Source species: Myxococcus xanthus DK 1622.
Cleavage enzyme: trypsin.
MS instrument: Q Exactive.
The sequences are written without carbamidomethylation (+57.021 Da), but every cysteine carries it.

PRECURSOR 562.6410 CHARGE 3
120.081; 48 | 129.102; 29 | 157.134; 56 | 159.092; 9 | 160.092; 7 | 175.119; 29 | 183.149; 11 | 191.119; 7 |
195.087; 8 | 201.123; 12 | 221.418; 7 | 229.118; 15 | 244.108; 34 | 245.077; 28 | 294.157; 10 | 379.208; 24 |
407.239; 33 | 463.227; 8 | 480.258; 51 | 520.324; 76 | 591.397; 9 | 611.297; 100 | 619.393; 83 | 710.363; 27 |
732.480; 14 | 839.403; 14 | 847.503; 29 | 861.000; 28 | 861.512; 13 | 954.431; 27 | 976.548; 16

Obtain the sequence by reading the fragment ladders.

The precursor, m/z 562.6410 with charge state 3+, has neutral mass 1684.901 Da.

Stepping through the y ions from the C-terminus, beginning from water plus a proton (19.018):
y1 175.119: +156.101 = R
y3 379.208: +204.089 = a gap that may be F + G (this step gives no order)
y4 480.258: +101.050 = T
y5 611.297: +131.039 = M
y6 710.363: +99.066 = V
y7 839.403: +129.040 = E
y8 954.431: +115.028 = D
Final y -> MH+: 731.48 = an unassigned stretch

From the N-terminus, the b series, with one proton (1.007) as its origin:
b2 195.087: +194.080 = a gap that may be G + H (this step gives no order)
b3 294.157: +99.070 = V
b4 407.239: +113.082 = L/I
b5 520.324: +113.085 = L/I
b6 619.393: +99.069 = V
b7 732.480: +113.087 = L/I
b8 847.503: +115.023 = D
b9 976.548: +129.045 = E

These steps get as far as <194.080>VLLVLDEVMT<204.089>R, leaving the gaps open. L is written for L/I.

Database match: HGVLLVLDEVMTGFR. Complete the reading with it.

194.080 = HG (calculated 194.080)
204.089 = GF (calculated 204.090)
Whole peptide: calculated 1684.897 Da, measured 1684.901.

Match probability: 99%
Identified fragments:
- y1, 175.12
- y3, 379.21
- y4, 480.26
- y5, 611.30
- y6, 710.36
- y7, 839.40
- y8, 954.43
- b2, 195.09
- b3, 294.16
- b4, 407.24
- b5, 520.32
- b6, 619.39
- b7, 732.48
- b8, 847.50
- b9, 976.55
- y4-NH3, 463.23
- a6, 591.40
- LD-CO internal, 201.12
- LD internal, 229.12
- DE internal, 245.08
- imm F, 120.08